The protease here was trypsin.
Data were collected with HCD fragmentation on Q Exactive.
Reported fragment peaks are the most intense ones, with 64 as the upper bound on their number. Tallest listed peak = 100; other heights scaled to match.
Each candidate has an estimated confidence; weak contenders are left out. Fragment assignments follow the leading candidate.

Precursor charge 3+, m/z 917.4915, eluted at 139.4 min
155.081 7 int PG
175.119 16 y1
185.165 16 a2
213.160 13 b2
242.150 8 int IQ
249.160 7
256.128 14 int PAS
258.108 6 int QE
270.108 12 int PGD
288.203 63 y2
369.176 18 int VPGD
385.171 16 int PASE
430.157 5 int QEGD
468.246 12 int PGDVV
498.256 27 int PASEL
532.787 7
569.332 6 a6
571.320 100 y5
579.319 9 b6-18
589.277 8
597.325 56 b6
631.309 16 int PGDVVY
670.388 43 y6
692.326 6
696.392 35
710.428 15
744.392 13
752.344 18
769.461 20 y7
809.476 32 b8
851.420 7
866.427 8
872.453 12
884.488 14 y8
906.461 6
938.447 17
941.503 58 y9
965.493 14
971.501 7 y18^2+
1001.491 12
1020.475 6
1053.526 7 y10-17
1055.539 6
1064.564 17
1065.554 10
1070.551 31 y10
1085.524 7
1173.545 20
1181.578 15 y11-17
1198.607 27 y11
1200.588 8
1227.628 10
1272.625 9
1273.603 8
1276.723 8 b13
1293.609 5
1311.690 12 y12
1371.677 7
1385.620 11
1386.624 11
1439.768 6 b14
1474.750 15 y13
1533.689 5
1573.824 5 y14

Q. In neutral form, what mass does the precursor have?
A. Taking the proton mass 1.00728 off the m/z and then multiplying by 3 gives 2749.453 Da.

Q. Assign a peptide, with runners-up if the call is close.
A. VIPASELVPGDVVYIQEGDVVPADIR
Reliability: near certain

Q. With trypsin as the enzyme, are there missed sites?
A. No site was missed.

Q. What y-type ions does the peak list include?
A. y1, y2, y5, y6, y7, y8, y9, y10, y11, y12, y13, y14 and y18.

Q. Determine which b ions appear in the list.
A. b2, b6, b8, b13 and b14.